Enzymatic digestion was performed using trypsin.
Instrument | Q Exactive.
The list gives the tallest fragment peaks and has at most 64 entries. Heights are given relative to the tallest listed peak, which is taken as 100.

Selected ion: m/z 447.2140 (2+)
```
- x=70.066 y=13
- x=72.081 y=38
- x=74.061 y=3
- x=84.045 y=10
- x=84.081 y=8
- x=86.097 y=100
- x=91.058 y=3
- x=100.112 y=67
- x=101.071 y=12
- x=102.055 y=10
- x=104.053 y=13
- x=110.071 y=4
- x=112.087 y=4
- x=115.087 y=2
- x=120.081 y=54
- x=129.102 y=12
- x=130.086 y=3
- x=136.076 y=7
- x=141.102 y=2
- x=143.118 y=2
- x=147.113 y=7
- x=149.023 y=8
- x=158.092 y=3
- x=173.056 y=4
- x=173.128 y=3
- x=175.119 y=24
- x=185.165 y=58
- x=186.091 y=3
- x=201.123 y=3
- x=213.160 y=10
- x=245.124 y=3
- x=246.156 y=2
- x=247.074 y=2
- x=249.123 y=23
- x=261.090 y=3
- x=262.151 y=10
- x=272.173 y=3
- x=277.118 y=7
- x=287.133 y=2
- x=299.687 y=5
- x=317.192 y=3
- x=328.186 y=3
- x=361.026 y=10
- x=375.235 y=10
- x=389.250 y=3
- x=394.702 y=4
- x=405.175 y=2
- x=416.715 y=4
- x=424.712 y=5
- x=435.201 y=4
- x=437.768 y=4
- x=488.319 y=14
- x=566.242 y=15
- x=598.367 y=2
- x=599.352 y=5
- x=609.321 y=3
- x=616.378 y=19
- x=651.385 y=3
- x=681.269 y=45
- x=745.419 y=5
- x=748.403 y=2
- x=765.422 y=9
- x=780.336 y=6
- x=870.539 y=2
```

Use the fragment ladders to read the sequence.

Neutral mass 892.413 Da (precursor m/z 447.2140, 2+).

Series: y; read from: C-terminus; start: water plus a proton (19.018):
y1 175.119: +156.101 = R
y3 435.201: +260.082 = perhaps E + M (order unknown)
y4 566.242: +131.041 = M
y5 681.269: +115.027 = D
y6 780.336: +99.067 = V
The last y ion falls 113.08 short of MH+, which corresponds to L/I

b ladder (N-terminus first), start = proton (1.007):
b2 213.160: +212.153 = perhaps L/I + V (order unknown)
b3 328.186: +115.026 = D

So far the sequence reads LVDM<gap 260.082>R, with masses in place of the unread parts. L stands for leucine or isoleucine, which have the same mass.

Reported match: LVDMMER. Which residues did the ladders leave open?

Gap 260.082 -> ME (260.083)
Total: 892.415 Da calculated, 892.413 Da from the precursor.

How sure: 0.99
Ion assignments:
86.097,imm(L/I)
185.165,a2
681.269,y5
72.081,imm(V)
175.119,y1
566.242,y4
104.053,imm(M)
102.055,imm(E)
84.045,imm(E-H2O)
213.160,b2
780.336,y6
435.201,y3
112.087,imm(R-NH3)
328.186,b3
158.092,y1-NH3
261.090,internal ME
287.133,y2-NH3
247.074,internal DM